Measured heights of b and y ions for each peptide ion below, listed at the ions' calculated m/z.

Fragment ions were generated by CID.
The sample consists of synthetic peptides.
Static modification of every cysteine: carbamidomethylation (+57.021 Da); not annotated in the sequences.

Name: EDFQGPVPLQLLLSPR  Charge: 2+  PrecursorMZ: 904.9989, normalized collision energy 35
272.172 47 y2+
359.204 242 y3+
392.145 13 b3+
470.303 1 y8++
472.288 97 y4+
518.829 14 y9++
520.204 38 b4+
568.364 3 y10++
577.225 58 b5+
585.372 121 y5+
616.890 14 y11++
645.401 64 y12++
674.278 2 b6+
698.456 75 y6+
709.430 109 y13++
773.346 252 b7+
782.964 116 y14++
826.515 114 y7+
840.478 2 y15++
870.399 4 b8+
939.599 14 y8+
983.483 48 b9+
1036.651 999 y9+
1111.542 31 b10+
1135.720 12 y10+
1224.626 57 b11+
1232.772 295 y11+
1289.794 395 y12+
1337.710 57 b12+
1417.853 9 y13+
1450.794 222 b13+
1537.826 92 b14+
1564.921 1 y14+
1634.879 1 b15+
1679.948 1 y15+

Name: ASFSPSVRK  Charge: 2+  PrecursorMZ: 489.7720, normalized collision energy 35
147.113 7 y1+
159.076 40 b2+
245.161 6 y4++
293.687 153 y5++
303.214 28 y2+
306.145 31 b3+
337.203 162 y6++
393.177 151 b4+
402.282 73 y3+
410.737 526 y7++
416.719 13 b8++
454.253 312 y8++
489.314 1 y4+
577.262 3 b6+
586.367 999 y5+
673.399 438 y6+
676.330 5 b7+
820.468 111 y7+
832.431 55 b8+
907.500 6 y8+

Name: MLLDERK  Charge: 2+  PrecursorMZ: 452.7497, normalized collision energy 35
147.113 13 y1+
245.132 291 b2+
274.145 3 y4++
303.214 163 y2+
330.687 241 y5++
358.216 69 b3+
379.697 5 b6++
387.229 243 y6++
432.257 287 y3+
473.243 73 b4+
547.283 344 y4+
602.285 49 b5+
660.367 999 y5+
758.387 48 b6+
773.452 134 y6+

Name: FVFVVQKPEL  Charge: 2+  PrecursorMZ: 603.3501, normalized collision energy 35
247.144 365 b2+
261.145 5 y2+
357.213 23 y6++
358.197 374 y3+
394.213 423 b3+
406.747 3 y7++
424.755 5 b7++
473.281 24 b8++
480.282 497 y8++
486.292 549 y4+
493.281 579 b4+
529.816 16 y9++
537.803 262 b9++
592.349 542 b5+
614.351 517 y5+
713.419 999 y6+
720.408 392 b6+
812.488 407 y7+
848.503 264 b7+
945.556 13 b8+
959.556 891 y8+
1058.625 9 y9+
1074.598 90 b9+

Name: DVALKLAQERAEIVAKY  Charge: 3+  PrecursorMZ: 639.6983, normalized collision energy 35
182.081 18 y1+
191.110 1 y3++
215.103 224 b2+
240.644 7 y4++
264.163 2 b5++
286.140 445 b3+
297.186 4 y5++
310.176 182 y2+
320.705 4 b6++
356.224 4 b7++
361.708 2 y6++
381.213 130 y3+
397.226 7 y7++
399.224 161 b4+
420.253 3 b8++
475.277 29 y8++
480.282 49 y4+
484.774 18 b9++
527.319 66 b5+
539.798 41 y9++
593.366 64 y5+
598.343 123 b11++
603.828 60 y10++
639.346 17 y11++
640.403 74 b6+
662.865 463 b12++
695.888 444 y12++
711.440 196 b7+
719.407 396 b13++
722.408 19 y6+
759.936 610 y13++
768.941 744 b14++
793.445 38 y7+
804.459 999 b15++
816.478 279 y14++
839.499 43 b8+
851.996 437 y15++
868.507 819 b16++
901.530 4 y16++
949.547 15 y8+
968.541 151 b9+
1078.589 7 y9+
1124.642 27 b10+
1195.679 21 b11+
1206.648 8 y10+
1277.685 7 y11+
1324.722 24 b12+
1390.769 4 y12+
1437.806 14 b13+
1518.864 1 y13+
1536.874 7 b14+
1607.911 3 b15+

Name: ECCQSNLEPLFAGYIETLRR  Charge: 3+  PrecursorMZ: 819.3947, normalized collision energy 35
273.180 8 y4++
290.081 24 b2+
331.220 7 y2+
337.701 11 y5++
394.243 18 y6++
444.304 4 y3+
450.111 14 b3+
475.775 11 y7++
504.285 53 y8++
539.804 129 y9++
545.352 10 y4+
578.170 11 b4+
613.338 79 y10++
665.202 17 b5+
669.880 42 y11++
674.394 8 y5+
718.406 715 y12++
779.245 10 b6+
782.928 724 y13++
787.478 21 y6+
839.470 844 y14++
892.329 29 b7+
896.491 999 y15++
940.007 865 y16++
950.542 11 y7+
1004.037 516 y17++
1007.563 5 y8+
1021.371 28 b8+
1078.600 3 y9+
1084.052 472 y18++
1118.424 20 b9+
1141.533 11 b19++
1164.067 6 y19++
1225.669 5 y10+
1231.508 4 b10+
1338.753 2 y11+
1378.577 8 b11+
1435.806 3 y12+
1449.614 2 b12+
1564.848 1 y13+
1669.698 1 b14+
1782.783 1 b15+
1911.825 1 b16+

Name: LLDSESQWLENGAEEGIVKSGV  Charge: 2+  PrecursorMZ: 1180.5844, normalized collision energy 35
342.202 8 b3+
390.235 314 y4+
429.234 26 b4+
489.303 369 y5+
523.280 26 y11++
558.277 71 b5+
580.301 23 y12++
602.387 67 y6+
645.309 63 b6+
659.409 350 y7+
701.365 23 y14++
773.368 208 b7+
788.451 368 y8+
794.404 57 y15++
858.434 73 y16++
901.950 61 y17++
917.494 447 y9+
959.447 399 b8+
966.471 50 y18++
988.531 179 y10+
1009.987 147 y19++
1045.552 708 y11+
1050.018 341 b19++
1067.500 221 y20++
1072.531 534 b9+
1093.534 355 b20++
1122.045 334 b21++
1124.042 150 y21++
1159.595 762 y12+
1201.573 230 b10+
1288.638 999 y13+
1315.616 214 b11+
1372.638 116 b12+
1401.722 907 y14+
1443.675 289 b13+
1572.718 221 b14+
1587.801 576 y15+
1701.760 289 b15+
1715.860 120 y16+
1758.782 128 b16+
1802.892 237 y17+
1871.866 294 b17+
1931.935 27 y18+
1970.934 323 b18+

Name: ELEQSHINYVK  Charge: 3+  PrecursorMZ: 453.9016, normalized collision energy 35
147.113 11 y1+
205.126 1 y3++
243.134 11 b2+
246.181 12 y2+
262.147 5 y4++
318.689 5 y5++
362.667 4 b6++
372.177 6 b3+
387.219 88 y6++
409.245 17 y3+
419.209 6 b7++
430.735 963 y7++
476.230 3 b8++
494.764 999 y8++
500.235 5 b4+
523.287 20 y4+
557.762 66 b9++
559.285 216 y9++
587.267 4 b5+
607.296 35 b10++
615.828 17 y10++
636.372 12 y5+
773.430 1 y6+
837.410 1 b7+

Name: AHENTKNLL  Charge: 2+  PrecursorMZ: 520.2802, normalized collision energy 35
209.103 355 b2+
244.166 2 y4++
245.186 52 y2+
277.122 1 b5++
338.146 178 b3+
341.169 43 b6++
351.711 1 y6++
359.229 18 y3+
398.191 78 b7++
416.232 13 y7++
452.189 71 b4+
454.733 999 b8++
484.762 334 y8++
487.324 38 y4+
553.237 99 b5+
588.372 56 y5+
681.331 214 b6+
702.414 169 y6+
795.374 71 b7+
831.457 474 y7+
908.458 37 b8+

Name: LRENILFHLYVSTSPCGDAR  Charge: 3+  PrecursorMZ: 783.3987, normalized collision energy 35
246.156 99 y2+
257.143 20 b4++
270.192 15 b2+
338.148 28 y6++
361.183 19 y3+
370.227 31 b6++
399.235 48 b3+
418.204 24 y4+
432.187 15 y8++
475.703 29 y9++
512.290 401 b8++
513.278 459 b4+
525.238 69 y10++
568.832 942 b9++
606.769 44 y11++
626.362 49 b5+
650.364 934 b10++
663.311 43 y12++
675.288 538 y6+
699.898 999 b11++
731.841 76 y13++
739.446 185 b6+
743.414 367 b12++
762.320 514 y7+
793.938 38 b13++
805.375 47 y14++
837.454 272 b14++
861.917 43 y15++
863.368 269 y8+
886.515 313 b7+
918.459 117 y16++
950.400 590 y9+
965.996 65 b16++
975.481 44 y17++
994.507 15 b17++
1023.573 105 b8+
1040.002 77 y18++
1049.468 373 y10+
1052.020 241 b18++
1118.052 32 y19++
1136.657 67 b9+
1212.531 259 y11+
1299.721 21 b10+
1325.615 71 y12+
1398.789 8 b11+
1485.821 8 b12+
1609.743 4 y14+
1949.954 2 y17+

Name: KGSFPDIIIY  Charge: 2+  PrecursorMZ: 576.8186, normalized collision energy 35
182.081 220 y1+
259.142 1 b5++
273.156 2 b3+
295.165 431 y2+
373.198 4 b7++
408.249 51 y3+
420.224 72 b4+
429.740 108 b8++
486.282 818 b9++
517.277 7 b5+
521.333 10 y4+
632.304 5 b6+
636.360 6 y5+
733.413 24 y6+
745.388 84 b7+
858.472 999 b8+
880.482 1 y7+
971.556 737 b9+
1024.535 1 y9+

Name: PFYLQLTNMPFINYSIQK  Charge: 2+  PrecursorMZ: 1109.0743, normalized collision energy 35
388.255 164 y3+
408.192 103 b3+
475.287 215 y4+
521.276 194 b4+
555.303 93 y9++
620.823 77 y10++
638.351 261 y5+
649.334 391 b5+
728.369 22 y12++
752.394 558 y6+
762.419 282 b6+
784.911 95 y13++
863.466 405 b7+
865.478 498 y7+
905.482 172 y15++
977.509 594 b8+
987.014 172 y16++
1012.546 161 y8+
1060.548 284 y17++
1205.602 75 b10+
1240.639 608 y10+
1352.671 111 b11+
1354.682 640 y11+
1455.730 999 y12+
1465.755 356 b12+
1568.814 487 y13+
1579.798 152 b13+
1696.873 256 y14+
1742.861 131 b14+
1809.957 78 y15+
1829.893 74 b15+
1942.977 50 b16+
1973.020 10 y16+

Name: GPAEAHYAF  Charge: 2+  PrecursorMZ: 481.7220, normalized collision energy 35
155.081 76 b2+
166.086 417 y1+
226.119 123 b3+
237.123 99 y2+
269.126 1 y4++
282.132 2 b6++
355.161 199 b4+
363.664 115 b7++
369.166 5 y6++
399.182 390 b8++
400.187 231 y3+
404.685 74 y7++
426.198 32 b5+
453.211 131 y8++
537.246 81 y4+
563.257 136 b6+
608.283 282 y5+
726.321 156 b7+
737.325 241 y6+
797.358 999 b8+
808.362 347 y7+

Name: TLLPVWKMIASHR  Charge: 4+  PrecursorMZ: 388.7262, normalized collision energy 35
156.593 1 y2++
157.421 1 y4+++
175.119 2 y1+
195.115 1 y5+++
200.109 3 y3++
215.139 65 b2+
235.627 2 y4++
238.795 1 y6+++
281.494 1 y7+++
292.169 2 y5++
312.178 4 y2+
328.223 5 b3+
343.520 2 y8+++
357.689 5 y6++
376.543 8 y9+++
399.210 9 y3+
408.894 196 y10+++
419.763 1 b7++
421.737 6 y7++
425.276 1 b4+
446.589 999 y11+++
459.929 1 b12+++
470.247 12 y4+
484.283 33 y12+++
485.283 4 b8++
514.777 11 y8++
524.344 1 b5+
541.825 2 b9++
564.311 36 y9++
583.331 3 y5+
612.837 40 y10++
710.424 1 b6+
714.372 1 y6+
838.519 1 b7+
842.466 1 y7+
969.559 1 b8+
1028.546 1 y8+